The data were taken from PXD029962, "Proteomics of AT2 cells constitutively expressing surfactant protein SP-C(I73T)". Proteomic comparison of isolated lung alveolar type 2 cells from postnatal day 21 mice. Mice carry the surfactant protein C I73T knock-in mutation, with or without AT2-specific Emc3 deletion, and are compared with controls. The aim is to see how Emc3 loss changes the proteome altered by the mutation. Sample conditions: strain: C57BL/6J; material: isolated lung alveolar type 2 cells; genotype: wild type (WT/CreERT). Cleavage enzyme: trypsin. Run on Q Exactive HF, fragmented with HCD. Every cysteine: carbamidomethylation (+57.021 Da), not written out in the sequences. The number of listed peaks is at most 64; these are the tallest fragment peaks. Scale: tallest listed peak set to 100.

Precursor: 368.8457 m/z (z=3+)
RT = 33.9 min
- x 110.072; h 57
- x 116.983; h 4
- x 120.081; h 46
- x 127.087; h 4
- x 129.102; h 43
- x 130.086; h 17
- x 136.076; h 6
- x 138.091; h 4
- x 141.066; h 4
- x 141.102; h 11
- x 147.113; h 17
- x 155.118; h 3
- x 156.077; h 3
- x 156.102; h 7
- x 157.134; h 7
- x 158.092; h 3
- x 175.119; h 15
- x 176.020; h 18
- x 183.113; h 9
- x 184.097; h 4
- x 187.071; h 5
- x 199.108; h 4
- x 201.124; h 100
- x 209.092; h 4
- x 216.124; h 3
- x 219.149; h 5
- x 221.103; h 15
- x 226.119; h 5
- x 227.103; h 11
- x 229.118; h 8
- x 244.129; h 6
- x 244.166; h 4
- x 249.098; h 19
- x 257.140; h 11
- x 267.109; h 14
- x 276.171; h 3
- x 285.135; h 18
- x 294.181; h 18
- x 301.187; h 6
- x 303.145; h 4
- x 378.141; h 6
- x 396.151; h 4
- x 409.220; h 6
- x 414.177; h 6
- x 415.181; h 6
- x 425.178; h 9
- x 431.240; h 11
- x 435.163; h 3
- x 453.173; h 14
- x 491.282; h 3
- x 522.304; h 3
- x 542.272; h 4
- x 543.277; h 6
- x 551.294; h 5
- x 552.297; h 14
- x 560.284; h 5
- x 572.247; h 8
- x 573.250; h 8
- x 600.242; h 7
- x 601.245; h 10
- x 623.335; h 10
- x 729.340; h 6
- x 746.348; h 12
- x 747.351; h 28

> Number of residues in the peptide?
The peptide is 9 residues long.

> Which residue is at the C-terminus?
The residue is lysine (K).

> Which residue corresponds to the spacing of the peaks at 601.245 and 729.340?
The distance between the peaks is 128.095, which fits the residue mass of lysine (K), 128.095.

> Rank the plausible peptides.
EVENEKNDK (85%)

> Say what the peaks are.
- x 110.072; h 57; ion unknown
- x 116.983; h 4; ion unknown
- x 120.081; h 46; ion unknown
- x 127.087; h 4; ion unknown
- x 129.102; h 43; ion y1-H2O
- x 130.086; h 17; ion y1-NH3
- x 136.076; h 6; ion unknown
- x 138.091; h 4; ion unknown
- x 141.066; h 4; ion unknown
- x 141.102; h 11; ion unknown
- x 147.113; h 17; ion y1
- x 155.118; h 3; ion unknown
- x 156.077; h 3; ion unknown
- x 156.102; h 7; ion unknown
- x 157.134; h 7; ion unknown
- x 158.092; h 3; ion unknown
- x 175.119; h 15; ion unknown
- x 176.020; h 18; ion unknown
- x 183.113; h 9; ion unknown
- x 184.097; h 4; ion unknown
- x 187.071; h 5; ion unknown
- x 199.108; h 4; ion unknown
- x 201.124; h 100; ion a2
- x 209.092; h 4; ion unknown
- x 216.124; h 3; ion unknown
- x 219.149; h 5; ion unknown
- x 221.103; h 15; ion unknown
- x 226.119; h 5; ion unknown
- x 227.103; h 11; ion unknown
- x 229.118; h 8; ion b2
- x 244.129; h 6; ion y2-H2O
- x 244.166; h 4; ion unknown
- x 249.098; h 19; ion unknown
- x 257.140; h 11; ion unknown
- x 267.109; h 14; ion unknown
- x 276.171; h 3; ion unknown
- x 285.135; h 18; ion unknown
- x 294.181; h 18; ion unknown
- x 301.187; h 6; ion unknown
- x 303.145; h 4; ion unknown
- x 378.141; h 6; ion unknown
- x 396.151; h 4; ion unknown
- x 409.220; h 6; ion unknown
- x 414.177; h 6; ion unknown
- x 415.181; h 6; ion unknown
- x 425.178; h 9; ion unknown
- x 431.240; h 11; ion unknown
- x 435.163; h 3; ion unknown
- x 453.173; h 14; ion unknown
- x 491.282; h 3; ion unknown
- x 522.304; h 3; ion unknown
- x 542.272; h 4; ion unknown
- x 543.277; h 6; ion unknown
- x 551.294; h 5; ion unknown
- x 552.297; h 14; ion unknown
- x 560.284; h 5; ion unknown
- x 572.247; h 8; ion unknown
- x 573.250; h 8; ion a5
- x 600.242; h 7; ion unknown
- x 601.245; h 10; ion b5
- x 623.335; h 10; ion unknown
- x 729.340; h 6; ion b6
- x 746.348; h 12; ion unknown
- x 747.351; h 28; ion unknown

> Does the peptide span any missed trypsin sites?
1: after K6.

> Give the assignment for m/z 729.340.
The ion b6 accounts for m/z 729.340: the first 6 residues (EVENEK), charge 1+.

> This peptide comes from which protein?
ERC protein 2 (Erc2, Q6PH08), residues 735 to 743 (other genes whose proteins hold it: 1).